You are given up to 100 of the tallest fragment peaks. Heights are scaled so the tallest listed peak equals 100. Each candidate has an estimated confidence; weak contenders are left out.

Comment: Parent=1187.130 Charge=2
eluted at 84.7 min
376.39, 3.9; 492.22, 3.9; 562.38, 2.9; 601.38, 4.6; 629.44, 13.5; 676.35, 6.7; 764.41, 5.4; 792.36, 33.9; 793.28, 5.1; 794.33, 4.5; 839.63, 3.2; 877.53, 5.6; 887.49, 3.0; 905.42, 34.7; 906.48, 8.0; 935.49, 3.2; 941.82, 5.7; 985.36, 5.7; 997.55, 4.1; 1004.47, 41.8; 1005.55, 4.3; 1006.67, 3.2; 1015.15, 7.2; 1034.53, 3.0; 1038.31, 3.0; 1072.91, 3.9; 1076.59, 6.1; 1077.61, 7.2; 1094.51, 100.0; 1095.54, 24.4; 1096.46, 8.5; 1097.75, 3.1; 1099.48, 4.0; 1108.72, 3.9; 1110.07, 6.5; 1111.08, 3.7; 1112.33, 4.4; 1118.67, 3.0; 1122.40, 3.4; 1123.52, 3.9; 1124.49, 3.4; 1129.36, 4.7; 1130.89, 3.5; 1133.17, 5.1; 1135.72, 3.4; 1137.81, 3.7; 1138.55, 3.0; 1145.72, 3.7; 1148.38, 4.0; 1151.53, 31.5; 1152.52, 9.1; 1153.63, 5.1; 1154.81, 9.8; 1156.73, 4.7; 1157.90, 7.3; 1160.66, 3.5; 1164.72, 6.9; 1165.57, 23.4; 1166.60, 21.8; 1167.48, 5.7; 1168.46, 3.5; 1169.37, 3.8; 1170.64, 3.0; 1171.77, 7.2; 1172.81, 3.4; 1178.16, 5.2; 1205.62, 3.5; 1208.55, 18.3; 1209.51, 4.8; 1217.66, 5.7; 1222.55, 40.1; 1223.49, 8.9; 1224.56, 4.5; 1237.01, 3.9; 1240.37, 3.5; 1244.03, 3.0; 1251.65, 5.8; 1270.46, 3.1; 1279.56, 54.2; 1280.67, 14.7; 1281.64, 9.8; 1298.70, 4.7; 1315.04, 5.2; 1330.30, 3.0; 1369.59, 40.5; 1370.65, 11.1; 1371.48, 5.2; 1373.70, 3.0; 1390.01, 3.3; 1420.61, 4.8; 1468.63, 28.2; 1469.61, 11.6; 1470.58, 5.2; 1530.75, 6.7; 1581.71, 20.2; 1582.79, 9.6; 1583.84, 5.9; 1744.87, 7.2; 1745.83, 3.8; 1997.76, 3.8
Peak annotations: 562.38 y2 +WK(+229.16) | 676.35 y3 +N | 997.55 y6 +GTY | 1094.51 y7 +P | 1165.57 y8 +A | 1222.55 y9 +G | 1369.59 y10 +F | 1468.63 y11 +V | 1581.71 y12 +I | 1744.87 y13 +Y | 1015.15 y15(2+) +FH | 492.22 b2 +(+229.16)-DF | 629.44 b3 +H | 792.36 b4 +Y | 905.42 b5 +I | 1004.47 b6 +V | 1151.53 b7 +F | 1208.55 b8 +G | 1279.56 b9 +A | 1997.76 b15 | 1076.59 y7-H2O | 1205.62 y9-NH3 | 887.49 b5-H2O | 601.38 a3 | 764.41 a4 | 1123.52 a7 | 1178.16 precursor-H2O(2+) | 793.28 b4 13C | 906.48 b5 13C | 1005.55 b6 13C | 1095.54 y7 13C | 1152.52 b7 13C | 1166.60 y8 13C | 1209.51 b8 13C | 1223.49 y9 13C | 1280.67 b9 13C | 1370.65 y10 13C | 1469.61 y11 13C | 1582.79 y12 13C | 1745.83 y13 13C
Top hit: (+229.16)-DFHYIVFGAPGTYNWK(+229.16)
Estimated confidence: 99%
Other candidates: nothing close
PTMs: a TMT 6/10/11-plex tag on the N-terminus and a TMT 6/10/11-plex tag on K16
Monoisotopic mass: 2372.2359 Da
Protein: Integrin alpha-6 (Itga6, Q61739)
Protein's organism: Mus musculus

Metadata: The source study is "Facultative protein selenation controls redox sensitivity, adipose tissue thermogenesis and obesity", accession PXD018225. This sample is of Mus musculus origin. Protease used: trypsin. The fragmentation method was CID, and the measurements were made on LTQ Orbitrap Velos. The fragment scans are low resolution (about ±0.5 m/z).